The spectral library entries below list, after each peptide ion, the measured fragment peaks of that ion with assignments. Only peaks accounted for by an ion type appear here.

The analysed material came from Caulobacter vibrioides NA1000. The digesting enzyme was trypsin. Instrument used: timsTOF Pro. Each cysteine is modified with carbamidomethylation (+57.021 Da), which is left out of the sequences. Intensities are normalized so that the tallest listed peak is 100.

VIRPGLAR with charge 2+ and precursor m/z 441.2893
335.209 Th / 1 y(6)²⁺
339.200 Th / 2 internal PGLA
341.264 Th / 2 a(3)
352.232 Th / 1 b(3)-NH3
369.261 Th / 5 b(3)
416.257 Th / 2 y(4)
432.284 Th / 3 parent-H2O²⁺
496.290 Th / 4 y(5)-NH3
513.315 Th / 33 y(5)
523.335 Th / 3 b(5)
608.419 Th / 4 a(6)
636.417 Th / 7 b(6)
652.392 Th / 15 y(6)-NH3
679.460 Th / 8 a(7)
707.451 Th / 6 b(7)
765.475 Th / 10 y(7)-NH3
782.505 Th / 2 y(7)
881.568 Th / 100 parent
Estimated confidence: near certain, 99%